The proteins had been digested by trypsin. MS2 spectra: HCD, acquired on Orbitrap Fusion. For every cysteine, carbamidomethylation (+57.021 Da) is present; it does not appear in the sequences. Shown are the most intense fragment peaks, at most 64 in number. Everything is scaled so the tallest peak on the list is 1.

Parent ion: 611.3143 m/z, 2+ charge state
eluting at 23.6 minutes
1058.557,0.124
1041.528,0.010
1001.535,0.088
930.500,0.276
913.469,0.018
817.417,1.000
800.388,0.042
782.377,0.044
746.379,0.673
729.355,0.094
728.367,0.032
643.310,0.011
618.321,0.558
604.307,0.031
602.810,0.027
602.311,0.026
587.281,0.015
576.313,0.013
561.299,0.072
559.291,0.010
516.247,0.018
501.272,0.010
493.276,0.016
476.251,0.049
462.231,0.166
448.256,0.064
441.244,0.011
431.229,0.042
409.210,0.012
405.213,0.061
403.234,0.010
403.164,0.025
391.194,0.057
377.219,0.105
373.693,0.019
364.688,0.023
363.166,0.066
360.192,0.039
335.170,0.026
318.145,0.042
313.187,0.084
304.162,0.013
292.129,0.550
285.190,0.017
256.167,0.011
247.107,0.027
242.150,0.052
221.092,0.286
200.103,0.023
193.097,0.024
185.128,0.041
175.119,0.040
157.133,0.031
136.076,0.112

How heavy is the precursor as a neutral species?
1220.614 Da, where the mass equals 2 times (m/z − 1.00728).

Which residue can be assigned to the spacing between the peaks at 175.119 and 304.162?
The gap is 129.043, which matches glutamate (E), residue mass 129.043.

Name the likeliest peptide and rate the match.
{"YGALAQGVASER": "99%"}

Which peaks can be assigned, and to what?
{"immonium Y": 136.076, "internal AL-28": 157.133, "y1": 175.119, "internal AL": 185.128, "a2": 193.097, "internal AQ": 200.103, "b2": 221.092, "internal GAL": 242.150, "internal ALA": 256.167, "b3": 292.129, "y2": 304.162, "internal LAQ": 313.187, "y7-18^2": 364.688, "y7^2": 373.693, "a4": 377.219, "y3": 391.194, "b4": 405.213, "y8^2": 409.210, "a5": 448.256, "y4": 462.231, "b5": 476.251, "y10^2": 501.272, "y5": 561.299, "a6": 576.313, "b6-17": 587.281, "prec-18^2": 602.311, "prec-18^2 iso1": 602.810, "b6": 604.307, "y6": 618.321, "y7-18": 728.367, "y7-17": 729.355, "y7": 746.379, "y8-17": 800.388, "y8": 817.417, "y9-17": 913.469, "y9": 930.500, "y10": 1001.535, "y11-17": 1041.528, "y11": 1058.557}

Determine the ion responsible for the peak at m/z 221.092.
It is b2 at m/z 221.092: the first 2 residues (YG), charge 1+.

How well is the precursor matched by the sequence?
Error in ppm: -0.7 (calculated m/z 611.3148).